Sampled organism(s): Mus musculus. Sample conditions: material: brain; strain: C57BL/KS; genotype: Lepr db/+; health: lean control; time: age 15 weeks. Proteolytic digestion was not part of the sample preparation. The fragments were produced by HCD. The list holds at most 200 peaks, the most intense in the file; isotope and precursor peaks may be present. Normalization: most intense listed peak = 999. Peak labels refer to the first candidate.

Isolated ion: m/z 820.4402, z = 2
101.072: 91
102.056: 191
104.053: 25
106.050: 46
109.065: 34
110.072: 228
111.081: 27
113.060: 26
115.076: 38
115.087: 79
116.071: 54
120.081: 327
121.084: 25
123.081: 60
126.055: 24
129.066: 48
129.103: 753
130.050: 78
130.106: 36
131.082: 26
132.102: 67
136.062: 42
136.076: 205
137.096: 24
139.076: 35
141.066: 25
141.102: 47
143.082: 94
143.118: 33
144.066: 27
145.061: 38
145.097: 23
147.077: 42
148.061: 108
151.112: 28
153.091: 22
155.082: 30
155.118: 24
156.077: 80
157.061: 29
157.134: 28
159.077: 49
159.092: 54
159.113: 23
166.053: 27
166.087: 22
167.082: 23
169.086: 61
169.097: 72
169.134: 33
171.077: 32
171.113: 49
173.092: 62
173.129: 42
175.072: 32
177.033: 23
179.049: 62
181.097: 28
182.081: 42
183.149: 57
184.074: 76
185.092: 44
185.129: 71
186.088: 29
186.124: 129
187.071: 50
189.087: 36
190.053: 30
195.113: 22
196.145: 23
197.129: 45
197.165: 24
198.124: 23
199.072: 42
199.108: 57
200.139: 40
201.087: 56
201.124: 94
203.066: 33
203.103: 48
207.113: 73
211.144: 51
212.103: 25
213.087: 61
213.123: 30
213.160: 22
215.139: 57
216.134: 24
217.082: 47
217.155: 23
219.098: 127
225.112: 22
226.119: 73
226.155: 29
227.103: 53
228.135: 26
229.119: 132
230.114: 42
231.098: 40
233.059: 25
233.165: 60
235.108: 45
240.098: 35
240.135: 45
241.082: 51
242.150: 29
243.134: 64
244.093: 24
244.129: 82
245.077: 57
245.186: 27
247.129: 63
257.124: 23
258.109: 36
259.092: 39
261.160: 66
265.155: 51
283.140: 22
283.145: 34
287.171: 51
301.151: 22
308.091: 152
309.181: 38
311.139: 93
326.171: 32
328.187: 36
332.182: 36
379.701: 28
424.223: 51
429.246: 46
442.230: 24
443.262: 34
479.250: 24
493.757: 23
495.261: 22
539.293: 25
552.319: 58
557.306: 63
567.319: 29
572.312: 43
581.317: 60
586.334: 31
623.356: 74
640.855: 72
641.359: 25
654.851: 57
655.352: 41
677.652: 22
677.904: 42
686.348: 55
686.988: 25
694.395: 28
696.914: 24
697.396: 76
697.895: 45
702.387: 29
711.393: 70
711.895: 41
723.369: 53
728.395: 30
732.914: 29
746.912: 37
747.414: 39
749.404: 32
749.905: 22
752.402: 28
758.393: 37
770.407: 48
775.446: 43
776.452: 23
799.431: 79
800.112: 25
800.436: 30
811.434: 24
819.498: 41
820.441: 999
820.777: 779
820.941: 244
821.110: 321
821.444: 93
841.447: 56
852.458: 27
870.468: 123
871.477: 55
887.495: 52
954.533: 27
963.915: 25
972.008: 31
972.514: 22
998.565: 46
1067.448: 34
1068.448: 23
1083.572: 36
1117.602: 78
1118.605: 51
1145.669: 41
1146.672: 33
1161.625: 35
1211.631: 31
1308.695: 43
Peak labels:
* 101.072 = imm(Q)
* 102.056 = imm(E)
* 115.087 = a2
* 120.081 = imm(F)
* 121.084 = imm(F) isotope
* 130.050 = y1-H2O
* 136.076 = imm(Y)
* 143.082 = b2
* 148.061 = y1
* 201.087 = y2-H2O
* 212.103 = ATG-H2O internal
* 216.134 = a3
* 219.098 = y2
* 226.119 = b3-H2O
* 230.114 = ATG internal
* 244.129 = b3
* 283.140 = b4-H2O
* 287.171 = TGK internal
* 301.151 = b4
* 332.182 = y3
* 424.223 = YFL internal
* 429.246 = b5
* 442.230 = QELA internal
* 479.250 = y4
* 495.261 = YFLA internal
* 539.293 = b6-H2O
* 552.319 = KYFL internal
* 557.306 = b6
* 572.312 = b11-H2O++
* 581.317 = b11++
* 654.851 = b12++
* 655.352 = b12++ isotope
* 686.348 = b7
* 702.387 = b13-H2O++
* 711.393 = b13++
* 711.895 = b13++ isotope
* 746.912 = b14++
* 747.414 = b14++ isotope
* 749.404 = y13++
* 749.905 = y13++ isotope
* 752.402 = y6-H2O
* 770.407 = y6
* 799.431 = b8
* 800.436 = b8 isotope
* 811.434 = precursor-H2O++
* 820.441 = precursor++
* 820.941 = precursor++ isotope
* 821.444 = precursor++ 2nd isotope
* 841.447 = y7
* 852.458 = b9-H2O
* 870.468 = b9
* 871.477 = b9 isotope
* 954.533 = y8
* 998.565 = b10
* 1083.572 = y9
* 1161.625 = b11
* 1211.631 = y10
* 1308.695 = b12
Putative peptide: AATGKQELAKYFLAE - 99%
Precursor mass error: +2.5 ppm; Bond coverage: 13 of 14; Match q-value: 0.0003; From protein: Somatostatin (Sst, P60041); Protein positions: 41-55; Stretches of unproven order: none